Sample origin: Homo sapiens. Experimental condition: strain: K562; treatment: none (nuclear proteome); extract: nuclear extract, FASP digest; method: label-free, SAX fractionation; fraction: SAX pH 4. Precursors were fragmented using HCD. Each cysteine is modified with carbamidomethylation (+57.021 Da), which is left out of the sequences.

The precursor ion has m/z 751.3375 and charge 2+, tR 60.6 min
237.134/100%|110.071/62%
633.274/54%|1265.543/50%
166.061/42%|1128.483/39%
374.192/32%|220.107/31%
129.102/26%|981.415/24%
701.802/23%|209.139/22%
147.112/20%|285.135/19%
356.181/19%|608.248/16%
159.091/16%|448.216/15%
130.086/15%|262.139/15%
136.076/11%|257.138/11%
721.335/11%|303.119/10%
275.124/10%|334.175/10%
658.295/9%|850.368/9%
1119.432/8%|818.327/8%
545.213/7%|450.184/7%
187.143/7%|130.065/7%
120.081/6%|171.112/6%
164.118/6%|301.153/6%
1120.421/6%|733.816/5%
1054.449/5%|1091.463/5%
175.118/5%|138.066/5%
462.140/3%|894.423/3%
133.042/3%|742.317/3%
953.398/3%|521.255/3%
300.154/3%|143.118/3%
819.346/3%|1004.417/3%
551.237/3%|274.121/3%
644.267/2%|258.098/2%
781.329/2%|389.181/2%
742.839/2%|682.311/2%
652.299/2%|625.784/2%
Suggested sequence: VHHFMELCWDK
Estimated confidence: 99%
Modifications: only the fixed ones; Chemical formula: C68H96N18O17S2; Calculated monoisotopic mass: 1500.6642 Da; Precursor mass error: -2.5 ppm; Protein: Mitochondrial import inner membrane translocase subunit Tim8 B (TIMM8B, Q9Y5J9); Observed mass: 1500.660 Da
Matched peaks: b2 = 237.134, imm(H) = 110.071, y9^2 = 633.274, y9 = 1265.543, y8 = 1128.483, b3 = 374.192, y1-H2O = 129.102, y7 = 981.415, y10^2 = 701.802, a2 = 209.139, y1 = 147.112, int(HF) = 285.135, b3-H2O = 356.181, y4 = 608.248, imm(W) = 159.091, y3 = 448.216, y1-NH3 = 130.086, y2 = 262.139, int(HF-CO) = 257.138, y5 = 721.335, int(HH) = 275.124, y6 = 850.368, int(HFME) = 545.213, imm(F) = 120.081, b8 = 1054.449, int(CWD) = 462.140, b7 = 894.423, imm(C(cam)) = 133.042, b4 = 521.255, int(LC) = 274.121, b5 = 652.299